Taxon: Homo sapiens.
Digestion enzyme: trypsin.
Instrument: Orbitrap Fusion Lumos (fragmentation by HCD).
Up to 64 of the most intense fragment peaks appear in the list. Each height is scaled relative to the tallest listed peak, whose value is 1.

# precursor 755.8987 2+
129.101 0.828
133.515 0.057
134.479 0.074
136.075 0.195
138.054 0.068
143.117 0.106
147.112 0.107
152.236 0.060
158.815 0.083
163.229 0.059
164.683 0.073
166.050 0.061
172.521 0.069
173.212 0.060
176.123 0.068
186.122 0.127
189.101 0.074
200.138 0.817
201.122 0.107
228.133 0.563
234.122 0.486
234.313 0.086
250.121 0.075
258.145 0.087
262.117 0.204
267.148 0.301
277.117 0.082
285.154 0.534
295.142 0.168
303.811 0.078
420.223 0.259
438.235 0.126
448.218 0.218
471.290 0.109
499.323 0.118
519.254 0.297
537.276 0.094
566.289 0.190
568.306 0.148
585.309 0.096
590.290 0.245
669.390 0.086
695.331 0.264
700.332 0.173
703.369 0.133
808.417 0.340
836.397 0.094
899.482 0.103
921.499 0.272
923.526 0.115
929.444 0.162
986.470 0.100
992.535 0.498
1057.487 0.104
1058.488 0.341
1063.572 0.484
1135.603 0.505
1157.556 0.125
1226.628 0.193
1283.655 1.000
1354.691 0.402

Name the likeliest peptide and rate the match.
[+57.0215]-VAGYAALLEQYQK [strong]

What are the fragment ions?
a1	129.101
immonium Y	136.075
y1	147.112
a2	200.138
b2	228.133
y2-NH3	258.145
b3	285.154
y3-H2O	420.223
y3	438.235
b4	448.218
b5	519.254
y4	566.289
b6	590.290
y5	695.331
b7	703.369
y6	808.417
y7	921.499
y8	992.535
y9	1063.572
y10	1226.628
y11	1283.655
y12	1354.691

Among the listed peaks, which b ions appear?
b2, b3, b4, b5, b6 and b7.

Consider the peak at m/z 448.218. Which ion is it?
m/z 448.218 is labelled b4, which refers to the first 4 residues (VAGY), charge 1+.